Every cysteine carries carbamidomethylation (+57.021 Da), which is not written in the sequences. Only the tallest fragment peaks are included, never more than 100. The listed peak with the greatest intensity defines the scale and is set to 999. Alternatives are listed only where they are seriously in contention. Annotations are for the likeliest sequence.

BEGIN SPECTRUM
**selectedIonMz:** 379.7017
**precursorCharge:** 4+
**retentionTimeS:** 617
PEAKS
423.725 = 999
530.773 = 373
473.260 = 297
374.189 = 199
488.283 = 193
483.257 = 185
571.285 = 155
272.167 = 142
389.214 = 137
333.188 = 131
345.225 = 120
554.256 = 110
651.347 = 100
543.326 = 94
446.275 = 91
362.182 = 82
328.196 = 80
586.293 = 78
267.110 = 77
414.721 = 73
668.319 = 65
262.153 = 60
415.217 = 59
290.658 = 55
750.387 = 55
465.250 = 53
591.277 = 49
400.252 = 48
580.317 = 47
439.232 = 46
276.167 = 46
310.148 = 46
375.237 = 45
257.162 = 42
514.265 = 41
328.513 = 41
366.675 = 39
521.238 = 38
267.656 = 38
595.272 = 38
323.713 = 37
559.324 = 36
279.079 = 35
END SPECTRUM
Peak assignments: y2+ at 262.153, y3+ at 333.188, y5+ at 591.277, y6++ at 374.189, y7++ at 423.725, y8++ at 473.260, y9++ at 530.773, b2+ at 257.162, b3+ at 328.196, b5+ at 571.285, y7-H2O++ at 414.721, y7-NH3++ at 415.217, y10-NH3++ at 586.293, b4-NH3+ at 439.232, b5-NH3+ at 554.256, internal-VREE at 514.265
Matches:
1. KQAQDVVREEASR, 99%
Modifications: none; Formula: C61H106N22O23; Monoisotopic mass: 1514.7801 Da; Intensity explained: 58%; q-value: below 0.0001; From protein: Small ribosomal subunit protein uS2 (rpsB, Q1D1H9); Order not fixed by the main ion series: K1-Q2, S12-R13
Probable second peptide in the scan: KPAADPAVVDR (3+, m/z 380.21): y3+ at 389.214, b5+ at 483.257, y4+ at 488.283, y5+ at 559.324, b7+ at 651.347

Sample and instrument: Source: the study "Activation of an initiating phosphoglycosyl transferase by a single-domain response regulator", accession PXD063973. The origin of the sample is Myxococcus xanthus DK 1622. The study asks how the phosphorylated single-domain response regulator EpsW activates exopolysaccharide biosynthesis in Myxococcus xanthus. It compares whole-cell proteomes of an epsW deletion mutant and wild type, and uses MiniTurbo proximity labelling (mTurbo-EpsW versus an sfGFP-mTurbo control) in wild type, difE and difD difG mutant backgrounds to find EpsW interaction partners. Sample details: strain: DK1622 background; material: cells. Peptides were generated by digestion with trypsin. Spectra from Orbitrap Exploris 480, fragmentation method HCD.